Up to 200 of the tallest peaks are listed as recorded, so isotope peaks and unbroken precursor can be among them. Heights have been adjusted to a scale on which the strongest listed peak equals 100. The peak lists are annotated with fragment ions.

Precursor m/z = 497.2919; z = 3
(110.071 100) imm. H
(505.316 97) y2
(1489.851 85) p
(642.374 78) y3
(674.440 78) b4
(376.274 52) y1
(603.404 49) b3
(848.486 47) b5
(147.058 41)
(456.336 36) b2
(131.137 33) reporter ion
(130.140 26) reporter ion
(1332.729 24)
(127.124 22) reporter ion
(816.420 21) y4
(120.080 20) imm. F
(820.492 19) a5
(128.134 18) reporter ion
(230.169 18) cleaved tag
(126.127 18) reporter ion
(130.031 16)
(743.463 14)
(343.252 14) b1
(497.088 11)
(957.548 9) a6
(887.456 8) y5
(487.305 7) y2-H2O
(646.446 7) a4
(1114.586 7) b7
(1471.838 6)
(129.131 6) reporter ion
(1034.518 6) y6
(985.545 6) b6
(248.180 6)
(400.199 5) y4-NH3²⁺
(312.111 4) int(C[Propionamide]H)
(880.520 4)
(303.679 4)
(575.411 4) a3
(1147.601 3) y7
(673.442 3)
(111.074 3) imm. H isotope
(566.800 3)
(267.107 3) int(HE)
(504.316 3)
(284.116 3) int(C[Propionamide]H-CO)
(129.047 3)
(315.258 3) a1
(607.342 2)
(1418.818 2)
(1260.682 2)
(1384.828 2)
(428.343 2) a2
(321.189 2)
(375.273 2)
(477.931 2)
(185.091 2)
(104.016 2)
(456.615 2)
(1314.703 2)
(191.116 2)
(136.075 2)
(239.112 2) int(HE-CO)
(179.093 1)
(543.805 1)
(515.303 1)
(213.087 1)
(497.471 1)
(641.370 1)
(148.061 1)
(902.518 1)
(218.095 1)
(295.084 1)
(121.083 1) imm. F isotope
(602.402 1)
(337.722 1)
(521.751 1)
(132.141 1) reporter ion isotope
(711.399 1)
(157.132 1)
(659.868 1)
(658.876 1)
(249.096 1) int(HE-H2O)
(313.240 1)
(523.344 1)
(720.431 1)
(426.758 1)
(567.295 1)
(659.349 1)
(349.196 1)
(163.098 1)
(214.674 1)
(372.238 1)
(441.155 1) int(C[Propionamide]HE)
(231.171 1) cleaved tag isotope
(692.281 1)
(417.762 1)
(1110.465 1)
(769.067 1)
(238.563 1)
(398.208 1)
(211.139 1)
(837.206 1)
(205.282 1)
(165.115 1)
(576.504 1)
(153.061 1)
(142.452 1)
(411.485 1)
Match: [TMT6plex]-LIFAC[Propionamide]HEK[TMT6plex], probability 0.99
Modified residues: a TMT 6/10/11-plex tag on the N-terminus, propionamide on C5 and a TMT 6/10/11-plex tag on K8 | Chemical formula: C63[13C]8H114N14[15N]2O16S | Monoisotopic mass: 1488.8529 Da | Precursor error: +0.7 ppm | Explained intensity: 82% | Bond coverage: 7 of 7 | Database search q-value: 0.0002 | Species: Mus musculus

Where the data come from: The sample was prepared from Mus musculus. Recorded for this sample: material: brain myelin; mixed conditions: wild type and FA2H knockout at 6, 13 and 17 months. The proteins had been digested by trypsin. Run on LTQ Orbitrap Velos. Fragment peaks have been charge-reduced to 1+ wherever their charge could be determined.